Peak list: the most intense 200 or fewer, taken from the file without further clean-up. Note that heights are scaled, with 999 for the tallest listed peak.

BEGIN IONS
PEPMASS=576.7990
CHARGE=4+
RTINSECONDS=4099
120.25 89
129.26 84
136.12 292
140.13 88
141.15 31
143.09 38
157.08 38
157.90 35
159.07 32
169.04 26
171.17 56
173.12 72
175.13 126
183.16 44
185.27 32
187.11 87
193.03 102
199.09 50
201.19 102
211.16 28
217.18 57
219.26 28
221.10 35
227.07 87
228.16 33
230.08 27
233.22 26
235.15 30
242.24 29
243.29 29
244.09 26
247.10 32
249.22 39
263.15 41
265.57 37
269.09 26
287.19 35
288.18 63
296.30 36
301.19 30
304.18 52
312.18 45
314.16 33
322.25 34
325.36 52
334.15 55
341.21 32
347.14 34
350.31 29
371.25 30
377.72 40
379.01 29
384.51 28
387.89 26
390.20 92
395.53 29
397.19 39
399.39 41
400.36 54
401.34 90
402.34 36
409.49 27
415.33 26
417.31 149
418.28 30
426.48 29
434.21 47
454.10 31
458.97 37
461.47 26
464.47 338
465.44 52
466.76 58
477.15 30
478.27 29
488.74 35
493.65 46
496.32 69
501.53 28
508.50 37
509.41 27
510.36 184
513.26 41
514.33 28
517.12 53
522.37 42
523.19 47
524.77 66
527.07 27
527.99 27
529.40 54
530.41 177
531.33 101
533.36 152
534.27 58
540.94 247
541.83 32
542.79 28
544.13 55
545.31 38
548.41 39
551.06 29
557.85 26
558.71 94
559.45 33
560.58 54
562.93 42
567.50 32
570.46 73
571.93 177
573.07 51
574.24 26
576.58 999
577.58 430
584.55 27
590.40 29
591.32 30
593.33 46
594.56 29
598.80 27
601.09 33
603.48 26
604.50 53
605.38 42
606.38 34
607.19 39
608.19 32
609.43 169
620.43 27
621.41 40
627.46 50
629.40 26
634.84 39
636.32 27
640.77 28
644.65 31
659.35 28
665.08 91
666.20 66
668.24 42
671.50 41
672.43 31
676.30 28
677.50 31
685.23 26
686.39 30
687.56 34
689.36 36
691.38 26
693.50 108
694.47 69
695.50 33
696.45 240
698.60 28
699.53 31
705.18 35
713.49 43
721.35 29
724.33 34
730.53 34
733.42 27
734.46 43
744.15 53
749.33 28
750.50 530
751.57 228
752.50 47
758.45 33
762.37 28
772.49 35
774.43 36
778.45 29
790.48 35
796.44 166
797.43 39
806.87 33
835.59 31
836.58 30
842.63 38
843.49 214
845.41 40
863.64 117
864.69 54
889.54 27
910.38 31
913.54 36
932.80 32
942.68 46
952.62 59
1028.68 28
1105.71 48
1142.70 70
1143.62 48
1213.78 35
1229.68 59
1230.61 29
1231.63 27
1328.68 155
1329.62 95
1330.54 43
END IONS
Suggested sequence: VSW(kyn)RPPADDGGADILGYILER
Certainty: medium, 80%
Ion assignments:
ion	m/z
imm. Y	136.12
y1	175.13
b2	187.11
y2	304.18
y3	417.31
y3 iso1	418.28
y4	530.41
b4	533.36
b4 iso1	534.27
b11^2+	571.93
b13^2+	665.08
y5	693.50
y13^2+	696.45
y6	750.50
y6 iso1	751.57
y7	863.64
y7 iso1	864.69
b8	913.54
b11	1142.70
b11 iso1	1143.62
b13	1328.68
b13 iso1	1329.62

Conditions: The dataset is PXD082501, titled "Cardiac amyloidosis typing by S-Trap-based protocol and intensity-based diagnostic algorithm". The biological material was derived from Homo sapiens. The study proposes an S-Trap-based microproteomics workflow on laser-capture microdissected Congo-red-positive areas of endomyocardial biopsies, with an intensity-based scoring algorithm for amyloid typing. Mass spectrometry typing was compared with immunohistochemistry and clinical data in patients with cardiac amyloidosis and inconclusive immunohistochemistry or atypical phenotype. The sample: material: endomyocardial biopsy, amyloid-rich microdissected area; clinical group: cardiac amyloidosis; extract: S-Trap tryptic digest. Cleavage enzyme: trypsin. MS/MS on Orbitrap Fusion, fragmentation by HCD. Fragment masses are of low resolution, good to about 0.5 m/z.